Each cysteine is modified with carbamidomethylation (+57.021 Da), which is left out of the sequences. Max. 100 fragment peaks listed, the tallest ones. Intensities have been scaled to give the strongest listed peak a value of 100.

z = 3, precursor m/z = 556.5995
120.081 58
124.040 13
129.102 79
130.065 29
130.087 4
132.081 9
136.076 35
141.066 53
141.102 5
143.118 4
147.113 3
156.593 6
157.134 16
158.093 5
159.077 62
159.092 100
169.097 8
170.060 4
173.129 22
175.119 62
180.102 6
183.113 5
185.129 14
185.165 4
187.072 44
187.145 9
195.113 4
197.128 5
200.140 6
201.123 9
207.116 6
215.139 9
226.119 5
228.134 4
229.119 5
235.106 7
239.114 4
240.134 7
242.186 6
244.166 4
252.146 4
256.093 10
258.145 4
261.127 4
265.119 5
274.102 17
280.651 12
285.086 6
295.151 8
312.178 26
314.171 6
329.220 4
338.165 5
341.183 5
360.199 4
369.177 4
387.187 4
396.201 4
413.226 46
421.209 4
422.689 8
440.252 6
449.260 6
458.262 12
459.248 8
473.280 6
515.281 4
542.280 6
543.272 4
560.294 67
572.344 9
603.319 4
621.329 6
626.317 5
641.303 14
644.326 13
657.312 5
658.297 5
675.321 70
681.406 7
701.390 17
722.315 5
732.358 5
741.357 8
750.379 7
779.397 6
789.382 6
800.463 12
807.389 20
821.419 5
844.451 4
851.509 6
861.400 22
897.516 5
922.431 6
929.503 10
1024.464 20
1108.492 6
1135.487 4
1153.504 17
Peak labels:
* 175.119 = y1
* 312.178 = y2
* 156.593 = y2(2+)
* 413.226 = y3
* 207.116 = y3(2+)
* 560.294 = y4
* 280.651 = y4(2+)
* 675.321 = y5
* 338.165 = y5(2+)
* 861.400 = y6
* 1024.464 = y7
* 1153.504 = y8
* 641.303 = y9(2+)
* 741.357 = y11(2+)
* 187.072 = b2
* 274.102 = b3
* 387.187 = b4
* 515.281 = b5
* 258.145 = b5(2+)
* 644.326 = b6
* 807.389 = b7
* 1108.492 = b9
* 158.093 = y1-NH3
* 295.151 = y2-NH3
* 396.201 = y3-NH3
* 542.280 = y4-H2O
* 543.272 = y4-NH3
* 657.312 = y5-H2O
* 658.297 = y5-NH3
* 422.689 = y6-NH3(2+)
* 1135.487 = y8-H2O
* 732.358 = y11-H2O(2+)
* 256.093 = b3-H2O
* 369.177 = b4-H2O
* 626.317 = b6-H2O
* 789.382 = b7-H2O
* 159.077 = a2
* 779.397 = a7
* 173.129 = internal SL-CO
* 183.113 = internal SL-H2O
* 201.123 = internal SL
* 239.114 = internal TH
* 242.186 = internal LK
* 329.220 = internal SLK
* 421.209 = internal KEY
* 458.262 = internal ESLK
* 120.081 = imm(F)
* 136.076 = imm(Y)
* 159.092 = imm(W)
Ranking:
1) GESLKEYWDFTHR (99%)
Modified residues: none; Chemical formula: C76H106N20O23; Monoisotopic mass: 1666.7740 Da; Precursor mass error: +1.6 ppm; Matched intensity: 65%; Backbone bonds with an ion: 11 of 12; Organism: Myxococcus xanthus; Precursor neutral mass: 1666.777 Da; Residues whose order the peaks leave open: G1-E2

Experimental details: The origin of the sample is Myxococcus xanthus DK 1622. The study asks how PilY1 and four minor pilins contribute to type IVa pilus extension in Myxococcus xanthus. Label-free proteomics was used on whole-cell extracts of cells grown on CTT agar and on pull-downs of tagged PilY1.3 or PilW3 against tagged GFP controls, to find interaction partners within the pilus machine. Sample details: strain: DK1622 derivative. The peptides come from proteins digested with trypsin. Spectra from Q Exactive.